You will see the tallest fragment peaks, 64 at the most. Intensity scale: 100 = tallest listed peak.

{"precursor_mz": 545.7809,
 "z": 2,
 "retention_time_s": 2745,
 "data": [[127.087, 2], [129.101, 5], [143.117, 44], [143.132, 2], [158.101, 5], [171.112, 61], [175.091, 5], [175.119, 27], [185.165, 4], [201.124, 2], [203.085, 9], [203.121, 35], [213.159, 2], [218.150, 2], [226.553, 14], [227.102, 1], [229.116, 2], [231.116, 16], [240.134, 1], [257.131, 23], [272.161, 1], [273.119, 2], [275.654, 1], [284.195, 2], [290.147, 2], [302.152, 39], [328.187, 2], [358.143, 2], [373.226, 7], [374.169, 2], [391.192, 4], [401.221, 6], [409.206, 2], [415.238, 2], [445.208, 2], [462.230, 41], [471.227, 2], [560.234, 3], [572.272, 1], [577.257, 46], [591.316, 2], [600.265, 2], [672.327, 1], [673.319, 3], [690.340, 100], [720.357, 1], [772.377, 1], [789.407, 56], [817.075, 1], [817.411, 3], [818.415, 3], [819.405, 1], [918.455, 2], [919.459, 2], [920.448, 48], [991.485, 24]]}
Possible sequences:
* VAMVIDATDR - 99%
Modified residues: none
Monoisotopic mass: 1089.5488 Da
Mass error: -1.5 ppm
Protein match: Uncharacterized protein (Ferpe_1343, H9UD27)
Protein positions: 763-772
Protein's organism: Fervidobacterium pennivorans
Specificity: one end was not made by the enzyme
Fragment matches: y_6 = 690.340, b_2 = 171.112, y_7 = 789.407, y_8 = 920.448, y_5 = 577.257, a_2 = 143.117, y_4 = 462.230, b_3 = 302.152, internal-MV-CO = 203.121, y_1 = 175.119, y_9 = 991.485, internal-MV = 231.116, internal-AM = 203.085, a_4 = 373.226, b_4 = 401.221, internal-AM-CO = 175.091, internal-VI-CO = 185.165, y_3 = 391.192, y_6-NH3 = 673.319, y_5-NH3 = 560.234, internal-VI = 213.159, y_2-NH3 = 273.119, y_3-NH3 = 374.169, y_2 = 290.147, y_4-NH3 = 445.208, internal-VID = 328.187, internal-ID = 229.116, internal-ID-CO = 201.124, internal-AMVI = 415.238, y_6-H2O = 672.327, y_7-NH3 = 772.377

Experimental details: Sample species: Fervidobacterium pennivorans DSM 9078. Sample details: strain: DSM 9078; genome: CP003260. Peptides were produced with trypsin as the protease. Run on Orbitrap Exploris 480.